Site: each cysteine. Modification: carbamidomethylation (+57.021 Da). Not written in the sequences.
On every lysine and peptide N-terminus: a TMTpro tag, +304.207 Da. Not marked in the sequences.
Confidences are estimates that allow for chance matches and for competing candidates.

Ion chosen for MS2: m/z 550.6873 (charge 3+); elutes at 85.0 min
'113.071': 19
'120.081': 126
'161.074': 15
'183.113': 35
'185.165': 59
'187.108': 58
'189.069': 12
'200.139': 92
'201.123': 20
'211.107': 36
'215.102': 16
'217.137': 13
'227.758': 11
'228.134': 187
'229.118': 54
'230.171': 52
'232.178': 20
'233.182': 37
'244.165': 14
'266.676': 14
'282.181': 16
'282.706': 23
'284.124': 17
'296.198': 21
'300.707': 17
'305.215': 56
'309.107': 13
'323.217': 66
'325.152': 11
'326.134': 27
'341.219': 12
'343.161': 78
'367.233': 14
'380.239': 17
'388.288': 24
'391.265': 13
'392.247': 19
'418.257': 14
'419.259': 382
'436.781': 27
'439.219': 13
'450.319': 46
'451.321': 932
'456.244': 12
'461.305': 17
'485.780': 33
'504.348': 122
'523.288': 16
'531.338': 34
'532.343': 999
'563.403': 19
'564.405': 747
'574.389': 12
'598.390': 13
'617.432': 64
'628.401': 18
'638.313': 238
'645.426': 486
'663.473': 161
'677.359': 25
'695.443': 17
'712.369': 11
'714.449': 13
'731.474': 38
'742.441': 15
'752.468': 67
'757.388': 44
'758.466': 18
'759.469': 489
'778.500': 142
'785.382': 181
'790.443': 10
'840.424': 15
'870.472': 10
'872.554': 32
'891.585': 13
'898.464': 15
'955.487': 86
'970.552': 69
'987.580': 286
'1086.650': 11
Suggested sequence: NLLNLDVIK (prob. 0.99)
Mods: only the fixed ones | Elemental formula: C63[13C]14H134N14[15N]4O20 | Theoretical neutral mass: 1649.0373 Da | Error: +1.7 ppm | Protein's organism: Homo sapiens | Precursor neutral mass: 1649.040 Da | Order not shown by the fragments: none
Assigned peaks: b2 = 532.343 | y1 = 451.321 | y2 = 564.405 | b4 = 759.469 | b3 = 645.426 | b1 = 419.259 | b6 = 987.580 | LN internal = 228.134 | y3 = 663.473 | y4 = 778.500 | a2 = 504.348 | LN-CO internal = 200.139 | NLD internal = 343.161 | b6-NH3 = 970.552 | a3 = 617.432 | DV-CO internal = 187.108 | whole tag = 305.215 | LD internal = 229.118 | a4 = 731.474 | b5 = 872.554 | y2²⁺ = 282.706 | LD-CO internal = 201.123 | b3-NH3 = 628.401 | DV internal = 215.102 | b4-NH3 = 742.441 | y5 = 891.585 | a1 = 391.265 | LLN internal = 341.219 | LNLD internal = 456.244 | b7 = 1086.650

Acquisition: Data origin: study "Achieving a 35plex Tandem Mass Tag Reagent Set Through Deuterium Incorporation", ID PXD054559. Source species: Homo sapiens. Conditions of this sample: material: cells. Digestion enzyme: trypsin. Ion dissociation was performed by HCD.